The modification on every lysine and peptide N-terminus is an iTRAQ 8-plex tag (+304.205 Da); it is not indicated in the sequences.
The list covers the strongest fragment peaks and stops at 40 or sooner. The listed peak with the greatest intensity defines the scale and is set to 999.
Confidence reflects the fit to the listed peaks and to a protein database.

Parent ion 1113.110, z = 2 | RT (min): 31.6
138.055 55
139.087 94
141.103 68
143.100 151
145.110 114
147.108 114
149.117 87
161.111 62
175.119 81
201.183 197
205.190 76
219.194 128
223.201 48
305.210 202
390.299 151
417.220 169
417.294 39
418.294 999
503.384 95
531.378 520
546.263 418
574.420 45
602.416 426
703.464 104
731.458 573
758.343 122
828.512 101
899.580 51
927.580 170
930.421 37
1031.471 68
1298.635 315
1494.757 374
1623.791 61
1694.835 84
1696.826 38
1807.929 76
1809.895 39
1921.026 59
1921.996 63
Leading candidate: LLAEPVPGITATPDEGNAR, probability 99%
Theoretical neutral mass: 2224.2006 Da; Share of listed intensity explained: 79%; From protein: Ubiquitin-conjugating enzyme E2 N-like (A0A3Q1F3Q2); Species: Acanthochromis polyacanthus; Residues the ladder does not order: P7-I9, A11-T12, P13-D14, G16-A18
Identified fragments: 175.119 -> y1, 305.210 -> intact tag, 390.299 -> a1, 417.220 -> y4, 418.294 -> b1, 503.384 -> a2, 531.378 -> b2, 546.263 -> y5, 574.420 -> a3, 602.416 -> b3, 703.464 -> a4, 731.458 -> b4, 758.343 -> y7, 828.512 -> b5, 899.580 -> a6, 927.580 -> b6, 930.421 -> y9, 1031.471 -> y10, 1298.635 -> y13, 1494.757 -> y15, 1623.791 -> y16, 1694.835 -> y17, 1807.929 -> y18

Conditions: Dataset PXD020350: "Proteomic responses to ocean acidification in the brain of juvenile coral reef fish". This one is from Acanthochromis polyacanthus. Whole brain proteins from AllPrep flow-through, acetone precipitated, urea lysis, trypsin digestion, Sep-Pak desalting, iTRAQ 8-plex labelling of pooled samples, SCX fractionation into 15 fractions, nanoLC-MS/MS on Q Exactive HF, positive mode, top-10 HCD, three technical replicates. Recorded for this sample: material: whole brain; time: juvenile, 5 weeks old; extract: protein, tryptic peptides, SCX fractionated; mixed channels: control and elevated CO2 (short-term, long-term, inter-generational) for sensitive and tolerant parental phenotypes. Proteolysis: trypsin. For these measurements the instrument was Q Exactive HF.